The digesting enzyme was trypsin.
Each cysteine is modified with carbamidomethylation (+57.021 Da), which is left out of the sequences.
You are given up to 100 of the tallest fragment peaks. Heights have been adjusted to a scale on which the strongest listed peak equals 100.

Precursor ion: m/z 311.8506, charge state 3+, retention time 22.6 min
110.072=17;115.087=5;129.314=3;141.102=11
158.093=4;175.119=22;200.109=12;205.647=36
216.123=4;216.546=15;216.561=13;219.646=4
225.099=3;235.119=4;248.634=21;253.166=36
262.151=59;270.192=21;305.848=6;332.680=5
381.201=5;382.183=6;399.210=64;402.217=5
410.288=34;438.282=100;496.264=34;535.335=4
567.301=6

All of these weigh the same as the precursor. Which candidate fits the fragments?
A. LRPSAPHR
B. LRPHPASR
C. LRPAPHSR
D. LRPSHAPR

Candidate C, LRPAPHSR. The b and y ions that match come to 4 for A, 5 for B, 12 for C and 4 for D.

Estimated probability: 99%
Peak annotations: 438.28 [b4] | 399.21 [y3] | 262.15 [y2] | 253.17 [b2-NH3] | 496.26 [y4] | 410.29 [a4] | 175.12 [y1] | 248.63 [y4++] | 270.19 [b2] | 110.07 [immonium H] | 200.11 [y3++] | 305.85 [precursor-H2O+++] | 382.18 [y3-NH3] | 567.30 [y5] | 402.22 [y7-NH3++] | 381.20 [y3-H2O] | 332.68 [y6++] | 235.12 [int(PH)] | 158.09 [y1-NH3] | 535.34 [b5] | 219.65 [b4++] | 225.10 [int(HS)]